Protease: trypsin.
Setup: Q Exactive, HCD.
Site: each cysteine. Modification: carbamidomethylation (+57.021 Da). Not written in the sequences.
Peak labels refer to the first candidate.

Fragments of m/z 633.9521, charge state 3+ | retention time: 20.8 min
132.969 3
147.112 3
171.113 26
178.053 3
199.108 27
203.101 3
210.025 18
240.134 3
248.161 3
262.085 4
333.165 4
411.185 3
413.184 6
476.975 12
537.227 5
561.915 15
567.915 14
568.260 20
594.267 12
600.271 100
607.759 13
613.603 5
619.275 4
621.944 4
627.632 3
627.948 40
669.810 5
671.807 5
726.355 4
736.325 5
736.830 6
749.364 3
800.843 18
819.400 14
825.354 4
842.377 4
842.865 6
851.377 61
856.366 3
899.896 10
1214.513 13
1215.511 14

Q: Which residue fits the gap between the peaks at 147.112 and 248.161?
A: The peaks are 101.049 apart, matching threonine (T) with residue mass 101.048.

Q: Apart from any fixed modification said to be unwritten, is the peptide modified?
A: None.

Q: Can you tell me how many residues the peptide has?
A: It contains 15 residues.

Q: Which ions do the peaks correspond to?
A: 600.27 (y14+++); 851.38 (y13++); 627.95 (p-H2O+++); 199.11 (b2); 171.11 (a2); 800.84 (y12++); 567.92 (y13+++); 1215.51 (y9 13C); 607.76 (y9++); 1214.51 (y9); 899.90 (y14++); 842.87 (y13-NH3++); 736.83 (y11++ 13C); 413.18 (y6++); 537.23 (y4); 736.33 (y11++); 671.81 (y10++); 825.35 (y6); 842.38 (y13-H2O++); 262.09 (internal CT); 333.17 (y5++); 147.11 (y1); 411.19 (b4-H2O); 248.16 (y2)

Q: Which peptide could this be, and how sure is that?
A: TPTEEKPYECKECTK
Confidence: confident, 99%